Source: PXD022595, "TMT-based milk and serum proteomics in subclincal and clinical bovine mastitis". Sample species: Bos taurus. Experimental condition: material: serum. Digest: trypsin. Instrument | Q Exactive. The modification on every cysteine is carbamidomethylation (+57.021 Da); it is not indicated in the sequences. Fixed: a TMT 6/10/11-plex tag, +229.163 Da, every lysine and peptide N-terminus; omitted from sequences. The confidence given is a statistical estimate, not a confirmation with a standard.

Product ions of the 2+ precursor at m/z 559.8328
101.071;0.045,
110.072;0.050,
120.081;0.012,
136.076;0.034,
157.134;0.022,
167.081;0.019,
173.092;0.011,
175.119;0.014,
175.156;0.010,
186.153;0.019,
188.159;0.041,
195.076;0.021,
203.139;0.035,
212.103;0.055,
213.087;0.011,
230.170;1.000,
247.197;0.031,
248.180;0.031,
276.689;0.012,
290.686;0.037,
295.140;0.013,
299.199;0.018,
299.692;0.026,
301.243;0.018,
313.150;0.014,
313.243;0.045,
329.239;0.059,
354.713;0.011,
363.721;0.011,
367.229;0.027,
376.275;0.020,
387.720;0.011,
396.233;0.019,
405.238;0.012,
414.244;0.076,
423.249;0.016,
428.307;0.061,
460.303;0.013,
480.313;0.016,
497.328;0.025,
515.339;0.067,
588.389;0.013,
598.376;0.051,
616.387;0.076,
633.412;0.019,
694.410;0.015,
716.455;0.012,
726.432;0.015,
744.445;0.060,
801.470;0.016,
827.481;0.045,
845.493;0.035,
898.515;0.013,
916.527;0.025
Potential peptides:
1) VVSTQTALA (0.99)
Chemical formula: C46[13C]4H88N11[15N]O16 | Error: -3.2 ppm | Matched intensity: 67% | Cleavages seen: 7 of 8 | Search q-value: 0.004 | Protein's organism: Bos taurus | Neutral mass: 1117.651 Da
Peaks accounted for:
* 230.170 = whole tag
* 616.387 = b4
* 515.339 = b3
* 428.307 = b2
* 744.445 = b5
* 329.239 = b1
* 598.376 = b4-H2O
* 827.481 = b6-H2O
* 101.071 = immonium Q
* 845.493 = b6
* 203.139 = y2
* 497.328 = b3-H2O
* 916.527 = b7
* 301.243 = a1
* 726.432 = b5-H2O
* 588.389 = a4
* 898.515 = b7-H2O
* 716.455 = a5